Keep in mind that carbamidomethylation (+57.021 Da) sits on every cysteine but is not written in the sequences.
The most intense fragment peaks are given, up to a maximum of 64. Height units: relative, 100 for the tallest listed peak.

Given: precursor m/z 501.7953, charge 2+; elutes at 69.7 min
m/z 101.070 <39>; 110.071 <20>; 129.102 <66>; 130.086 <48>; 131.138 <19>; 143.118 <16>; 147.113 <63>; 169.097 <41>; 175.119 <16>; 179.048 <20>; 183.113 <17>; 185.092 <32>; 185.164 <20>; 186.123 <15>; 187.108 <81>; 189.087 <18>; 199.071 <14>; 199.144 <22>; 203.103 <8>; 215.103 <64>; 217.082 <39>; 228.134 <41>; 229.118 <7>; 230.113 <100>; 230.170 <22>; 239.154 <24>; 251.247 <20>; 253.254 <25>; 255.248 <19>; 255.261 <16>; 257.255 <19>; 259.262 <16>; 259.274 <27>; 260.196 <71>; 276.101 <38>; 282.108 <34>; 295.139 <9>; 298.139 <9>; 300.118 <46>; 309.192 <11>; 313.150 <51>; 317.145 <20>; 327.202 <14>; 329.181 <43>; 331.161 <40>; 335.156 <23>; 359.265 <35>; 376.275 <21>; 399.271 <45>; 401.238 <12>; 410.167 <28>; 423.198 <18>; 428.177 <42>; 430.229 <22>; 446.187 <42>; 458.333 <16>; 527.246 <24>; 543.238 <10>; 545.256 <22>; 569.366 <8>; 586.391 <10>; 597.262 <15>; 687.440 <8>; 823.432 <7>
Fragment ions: 187.108 -> a2, 260.196 -> y2, 129.102 -> y1-H2O, 215.103 -> b2, 147.113 -> y1, 313.150 -> int TTQ-H2O, 130.086 -> y1-NH3, 329.181 -> int TQV, 446.187 -> int DTTQ, 331.161 -> int TTQ, 101.070 -> imm Q, 359.265 -> y3, 527.246 -> b5-H2O, 545.256 -> b5, 430.229 -> int TTQV, 458.333 -> y4, 327.202 -> int QVV, 586.391 -> y5, 298.139 -> b3-H2O, 687.440 -> y6, 569.366 -> y5-NH3
Peptide call: VDTTQVVLK (confidence 0.99)
Calculated monoisotopic mass: 1001.5757 Da | Precursor error: +0.3 ppm | Cleavages seen: 7 of 8 | Source protein: Septin 7 (MGAL_10B012631, A0A8B6EAT0) | Protein positions: 239-247 | Precursor neutral mass: 1001.576 Da | Order not shown by the fragments: V1-D2

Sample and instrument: Sample from Mytilus galloprovincialis. Recorded for this sample: run type: fraction series; material: hemocytes; tmt mix: 5 control and 5 Vibrio splendidus infected pools; fraction: high pH fraction 1. The sample was digested using trypsin. Run on LTQ Orbitrap Elite.